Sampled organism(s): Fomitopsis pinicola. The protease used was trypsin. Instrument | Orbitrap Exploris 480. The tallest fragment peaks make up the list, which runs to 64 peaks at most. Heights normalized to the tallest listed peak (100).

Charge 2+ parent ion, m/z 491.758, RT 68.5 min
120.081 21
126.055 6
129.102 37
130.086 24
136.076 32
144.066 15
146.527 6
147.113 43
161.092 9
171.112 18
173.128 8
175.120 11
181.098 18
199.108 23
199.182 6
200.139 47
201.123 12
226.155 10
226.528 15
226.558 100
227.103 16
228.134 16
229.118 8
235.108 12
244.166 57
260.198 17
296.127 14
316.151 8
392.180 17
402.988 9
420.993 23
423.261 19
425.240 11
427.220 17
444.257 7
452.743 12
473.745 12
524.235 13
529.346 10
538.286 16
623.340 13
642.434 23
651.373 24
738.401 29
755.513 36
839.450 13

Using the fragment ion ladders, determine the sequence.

The neutral mass is 981.501 Da for the 2+ precursor at m/z 491.758.

Here is the y series, read from the C-terminus and starting from water plus a proton (19.018):
y1 147.113: +128.095 = K
y2 260.198: +113.085 = L/I
y3 423.261: +163.063 = Y
y4 538.286: +115.025 = D
y5 651.373: +113.087 = L/I
y6 738.401: +87.028 = S
y7 839.450: +101.049 = T
From: last y ion; to: whole peptide (MH+); difference: 143.06 = T with the terminal +42.01

Match = [Acetyl]-TTSLDYLK, mass (calc.) = 981.502 Da. The steps do not tell L from I, so the letters chosen there are not shown by the ladders.

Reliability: near certain
Annotation: 147.113 = y1; 260.198 = y2; 423.261 = y3; 538.286 = y4; 651.373 = y5; 738.401 = y6; 839.450 = y7; 144.066 = b1; 129.102 = y1-H2O; 130.086 = y1-NH3; 227.103 = b2-H2O; 427.220 = b4-H2O; 316.151 = int. SLD; 392.180 = int. LDY; 136.076 = imm. Y